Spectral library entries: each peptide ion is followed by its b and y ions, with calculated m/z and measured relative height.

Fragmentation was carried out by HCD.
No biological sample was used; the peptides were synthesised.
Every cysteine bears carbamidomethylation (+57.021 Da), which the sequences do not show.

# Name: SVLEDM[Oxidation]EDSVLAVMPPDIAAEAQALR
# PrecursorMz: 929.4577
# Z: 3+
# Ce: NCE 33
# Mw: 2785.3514
     peak_mz        Abund          Ion
     175.119           40          y1+
     187.108           26          b2+
     288.203           27          y2+
     300.192           42          b3+
     429.234           21          b4+
     626.338           64        y12++
     758.416           28          y7+
     942.537           21          y9+
    1154.616           39         y11+
    1251.669          100         y12+
    1481.778           55         y14+

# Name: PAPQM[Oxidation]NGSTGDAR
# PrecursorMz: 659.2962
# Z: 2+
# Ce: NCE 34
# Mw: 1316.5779
     peak_mz        Abund          Ion
     169.097           21          b2+
     246.156           78          y2+
     575.251          100        y11++
     610.770            9        y12++
     777.349           24          y8+
     924.384           18          y9+
    1149.495           10         y11+

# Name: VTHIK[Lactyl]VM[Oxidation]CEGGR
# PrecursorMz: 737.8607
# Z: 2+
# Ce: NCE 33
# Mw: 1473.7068
     peak_mz        Abund          Ion
     175.119           10          y1+
     289.162           20          y3+
     338.182          100          b3+
     451.266           36          b4+
     651.382           26          b5+
     750.451           12          b6+